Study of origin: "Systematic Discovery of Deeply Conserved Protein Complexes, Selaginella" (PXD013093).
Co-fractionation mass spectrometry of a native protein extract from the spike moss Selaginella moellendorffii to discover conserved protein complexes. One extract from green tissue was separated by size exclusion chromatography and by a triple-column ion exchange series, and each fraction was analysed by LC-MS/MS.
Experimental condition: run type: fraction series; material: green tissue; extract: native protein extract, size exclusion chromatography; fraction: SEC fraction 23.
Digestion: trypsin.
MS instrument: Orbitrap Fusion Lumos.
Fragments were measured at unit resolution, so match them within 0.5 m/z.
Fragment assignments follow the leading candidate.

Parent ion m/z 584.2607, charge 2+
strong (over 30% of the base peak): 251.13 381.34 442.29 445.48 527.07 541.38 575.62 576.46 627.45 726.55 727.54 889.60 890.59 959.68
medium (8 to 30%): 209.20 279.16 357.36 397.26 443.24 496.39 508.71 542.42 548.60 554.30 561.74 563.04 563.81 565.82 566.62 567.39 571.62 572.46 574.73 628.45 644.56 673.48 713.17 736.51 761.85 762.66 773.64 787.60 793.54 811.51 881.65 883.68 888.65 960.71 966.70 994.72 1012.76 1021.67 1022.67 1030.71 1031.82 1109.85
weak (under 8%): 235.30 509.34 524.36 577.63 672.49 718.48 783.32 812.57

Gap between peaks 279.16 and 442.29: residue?
The difference is 163.13, which corresponds to tyrosine (Y), residue mass 163.06.

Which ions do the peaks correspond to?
{"251.13": "a2+", "279.16": "b2+", "381.34": "y3+", "442.29": "b3+", "443.24": "b3+ isotope", "445.48": "y7++", "496.39": "y4+", "524.36": "b4-NH3+", "527.07": "y8++", "541.38": "b4+", "542.42": "b4+ isotope", "575.62": "parent-H2O++", "627.45": "y5+", "628.45": "y5+ isotope", "672.49": "b5+", "726.55": "y6+", "727.54": "y6+ isotope", "889.60": "y7+", "890.59": "y7+ isotope", "1021.67": "b8+", "1022.67": "b8+ isotope"}

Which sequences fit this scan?
DYYVMDPHK
Assignment confidence: almost certain, 99%

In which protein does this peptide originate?
Glutamate decarboxylase (SELMODRAFT_444651, D8SBV2), residues 185 to 193 (not unique: other genes encoding it, 1).